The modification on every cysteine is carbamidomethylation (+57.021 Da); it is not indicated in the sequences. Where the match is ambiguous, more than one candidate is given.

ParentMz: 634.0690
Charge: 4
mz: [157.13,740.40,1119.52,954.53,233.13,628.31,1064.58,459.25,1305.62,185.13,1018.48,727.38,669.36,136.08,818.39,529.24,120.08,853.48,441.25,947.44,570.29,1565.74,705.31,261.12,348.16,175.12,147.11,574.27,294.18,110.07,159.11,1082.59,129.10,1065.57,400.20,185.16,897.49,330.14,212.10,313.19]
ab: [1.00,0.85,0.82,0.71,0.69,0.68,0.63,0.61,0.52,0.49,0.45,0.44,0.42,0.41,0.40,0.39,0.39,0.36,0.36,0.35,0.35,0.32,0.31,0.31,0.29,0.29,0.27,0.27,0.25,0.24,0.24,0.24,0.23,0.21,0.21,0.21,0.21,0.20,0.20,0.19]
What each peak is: {"110.07": "Imm-H", "120.08": "Imm-F", "136.08": "Imm-Y", "175.12": "y1+", "233.13": "int PY-CO", "261.12": "int PY", "330.14": "int PYS-H2O", "348.16": "int PYS", "400.20": "b3+", "459.25": "y3+", "529.24": "b4+", "574.27": "y4+", "628.31": "b5+", "705.31": "y5+", "727.38": "b6+", "818.39": "y6+", "897.49": "b8+", "947.44": "y7+", "1018.48": "y8+", "1065.57": "b10+", "1119.52": "y9+", "1305.62": "y11+", "1565.74": "y13+"}
Candidate peptides:
* YVHEVVIGAPYSVTAELMDHFR	99%
Molecular formula: C116H173N29O33S | Monoisotopic mass: 2532.2471 Da | Mass error: -0.1 ppm | Explained intensity: 56% | Residues whose order the peaks leave open: Y1-H3, I7-G8, S12-V13, H20-F21

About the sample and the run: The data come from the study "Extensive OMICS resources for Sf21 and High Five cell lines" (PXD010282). The study covers Spodoptera frugiperda and Trichoplusia ni. Conditions of this sample: strain: Sf21; material: cells; extract: tryptic peptides, high pH reversed-phase prefractionated; method: MaxQuant Andromeda peak list, HCD FTMS. Peptides were produced with trypsin as the protease. Where isotope peaks gave a fragment's charge, it was converted to its singly charged m/z.